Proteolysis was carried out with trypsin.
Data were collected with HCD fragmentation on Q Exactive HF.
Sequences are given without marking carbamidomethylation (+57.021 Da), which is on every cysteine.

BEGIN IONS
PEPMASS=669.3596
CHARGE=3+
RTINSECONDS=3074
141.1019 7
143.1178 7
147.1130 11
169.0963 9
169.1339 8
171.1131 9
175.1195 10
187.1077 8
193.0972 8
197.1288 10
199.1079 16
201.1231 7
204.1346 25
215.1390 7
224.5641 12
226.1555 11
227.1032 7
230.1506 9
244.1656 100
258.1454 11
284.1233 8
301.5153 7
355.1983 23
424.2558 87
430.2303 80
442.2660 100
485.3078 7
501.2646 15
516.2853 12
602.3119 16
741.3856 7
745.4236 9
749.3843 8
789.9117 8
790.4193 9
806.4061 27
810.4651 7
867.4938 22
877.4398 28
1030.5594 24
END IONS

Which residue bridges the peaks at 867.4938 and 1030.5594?
The observed gap, 163.0656, agrees with the residue mass of tyrosine (Y), 163.0633.

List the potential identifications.
AN(deam)VTKPVVGYVAGFTAPEGK
How sure: high, 95%

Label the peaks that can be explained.
147.1130: y1 | 187.1077: y2-NH3 | 204.1346: y2 | 258.1454: b5 2+ | 284.1233: int PEG | 430.2303: y4 | 501.2646: y5 | 516.2853: int PVVGY | 602.3119: y6 | 749.3843: y7 | 806.4061: y8 | 867.4938: b9 | 877.4398: y9 | 1030.5594: b10

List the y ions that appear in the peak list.
y1, y2, y4, y5, y6, y7, y8 and y9.